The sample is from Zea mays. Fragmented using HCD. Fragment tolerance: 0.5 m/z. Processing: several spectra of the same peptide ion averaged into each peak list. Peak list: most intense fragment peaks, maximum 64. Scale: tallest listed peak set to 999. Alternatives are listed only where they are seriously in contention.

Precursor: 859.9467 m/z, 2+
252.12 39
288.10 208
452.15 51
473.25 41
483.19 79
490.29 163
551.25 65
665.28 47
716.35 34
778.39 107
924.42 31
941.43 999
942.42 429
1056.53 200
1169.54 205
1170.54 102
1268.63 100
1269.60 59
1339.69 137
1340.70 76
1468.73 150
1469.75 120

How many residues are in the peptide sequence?
Length: 16 residues.

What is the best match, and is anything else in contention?
LHEAVLDPAGPEPFAR
Confidence: 0.99
Competing matches: none

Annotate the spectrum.
y4 at 490.29, y6 at 716.35, y9 at 941.43, y10 at 1056.53, y11 at 1169.54, y12 at 1268.63, y13 at 1339.69, y14 at 1468.73, b7 at 778.39, b11²⁺ at 551.25, y4-NH3 at 473.25, y9-NH3 at 924.42, y9 13C at 942.42, y11 13C at 1170.54, y12 13C at 1269.60, y13 13C at 1340.70, y14 13C at 1469.75

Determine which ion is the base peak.
The m/z 941.43 peak is y9, meaning the last 9 residues (PAGPEPFAR), charge 1+.

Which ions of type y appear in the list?
y4, y6, y9, y10, y11, y12, y13 and y14.

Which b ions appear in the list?
b7 and b11.